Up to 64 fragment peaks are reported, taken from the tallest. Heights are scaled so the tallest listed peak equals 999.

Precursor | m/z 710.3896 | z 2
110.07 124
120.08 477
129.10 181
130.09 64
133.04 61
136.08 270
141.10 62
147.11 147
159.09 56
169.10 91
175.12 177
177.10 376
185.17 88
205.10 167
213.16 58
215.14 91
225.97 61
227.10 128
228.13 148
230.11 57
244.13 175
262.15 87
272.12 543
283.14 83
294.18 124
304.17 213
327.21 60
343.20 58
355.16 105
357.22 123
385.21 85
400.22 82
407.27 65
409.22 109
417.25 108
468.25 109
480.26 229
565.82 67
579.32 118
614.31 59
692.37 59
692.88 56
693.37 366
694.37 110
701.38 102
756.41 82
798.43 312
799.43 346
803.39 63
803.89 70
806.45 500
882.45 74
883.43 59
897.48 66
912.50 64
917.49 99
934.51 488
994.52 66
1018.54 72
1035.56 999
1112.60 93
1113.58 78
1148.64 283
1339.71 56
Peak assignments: 175.12 [y1], 262.15 [y2], 409.22 [y3], 480.26 [y4], 579.32 [y5], 693.37 [y6], 806.45 [y7], 934.51 [y8], 1035.56 [y9], 1148.64 [y10], 272.12 [b3], 385.21 [b4], 614.31 [b6], 917.49 [y8-NH3], 565.82 [y10-H2O++], 468.25 [b5-H2O], 994.52 [b10-NH3], 244.13 [a3], 357.22 [a4], 701.38 [parent-H2O++], 185.17 [int VL-CO], 213.16 [int VL], 215.14 [int LT], 228.13 [int LN], 230.11 [int TQ], 327.21 [int LNV], 343.20 [int LTQ], 120.08 [Imm-F]
Candidate: N[Deamidated]GVLTQLNVAFSR
Match probability: 0.90
Formula: C62H102N18O20; Matched intensity: 58%; Cleavages seen: 10 of 12; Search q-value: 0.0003; Precursor neutral mass: 1418.765 Da; Order not shown by the fragments: N1-V3

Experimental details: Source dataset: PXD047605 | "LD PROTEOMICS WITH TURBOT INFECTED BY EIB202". Biological source: Scophthalmus maximus. Proteins were digested with trypsin. Spectra from Q Exactive HF, fragmentation method HCD.